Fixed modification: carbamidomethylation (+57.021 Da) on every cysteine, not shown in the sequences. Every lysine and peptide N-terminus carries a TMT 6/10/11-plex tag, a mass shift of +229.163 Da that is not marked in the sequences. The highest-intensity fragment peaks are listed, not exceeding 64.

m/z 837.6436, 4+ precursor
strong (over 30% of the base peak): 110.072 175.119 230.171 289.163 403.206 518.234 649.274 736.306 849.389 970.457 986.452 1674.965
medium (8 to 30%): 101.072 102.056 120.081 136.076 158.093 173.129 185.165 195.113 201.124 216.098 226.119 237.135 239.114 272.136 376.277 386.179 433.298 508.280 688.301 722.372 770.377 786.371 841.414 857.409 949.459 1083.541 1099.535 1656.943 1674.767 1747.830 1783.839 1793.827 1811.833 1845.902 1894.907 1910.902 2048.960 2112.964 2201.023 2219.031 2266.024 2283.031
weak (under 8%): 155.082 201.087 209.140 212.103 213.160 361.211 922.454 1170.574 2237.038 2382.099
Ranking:
1. MFFDAELSQM[Oxidation]QTHVSDTSVVLSMDNNR: confident, 99%
PTMs: oxidation on M10
Molecular formula: C138[13C]4H224N37[15N]O49S3
Monoisotopic mass: 3346.5471 Da
Explained intensity: 73%
Cleavages seen: 18 of 26
Observed mass: 3346.545 Da
Order taken from the database: F3-D4, Q9-T12, S15-D16, T17-V20
Labelled peaks: 175.119: y1, 289.163: y2, 403.206: y3, 518.234: y4, 649.274: y5, 736.306: y6, 849.389: y7, 361.211: b1, 508.280: b2, 770.377: b4, 841.414: b5, 970.457: b6, 1083.541: b7, 1170.574: b8, 1674.767: b12, 1811.833: b13, 1910.902: b14, 2112.964: b16, 158.093: y1-NH3, 272.136: y2-NH3, 386.179: y3-NH3, 2201.023: y20-CH4SO, 1747.830: b13-CH4SO, 1793.827: b13-H2O, 2048.960: b16-CH4SO, 2237.038: b18-CH4SO, 2283.031: b18-H2O, 2382.099: b19-H2O, 1783.839: a13, 173.129: int. LS-CO, 185.165: int. VL-CO, 201.087: int. AE, 201.124: int. LS, 209.140: int. HV-CO, 213.160: int. VL, 216.098: int. SQ, 237.135: int. HV, 239.114: int. TH, 101.072: imm(Q), 102.056: imm(E), 110.072: imm(H), 120.081: imm(F), 230.171: whole tag

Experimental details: Species of origin: Homo sapiens. Experimental condition: strain: iPSC line with NKX2-1 GFP and SFTPC tdTomato reporters; material: iPSC-derived alveolar epithelial type 2 cells; genotype: doxycycline-inducible KRAS G12D in AAVS1; extract: phosphopeptide enrichment; tmt mix: doxycycline vs vehicle. The protease here was trypsin. These spectra were measured on Q Exactive HF-X. Fragments with a clear isotope pattern were recalculated as singly charged ions.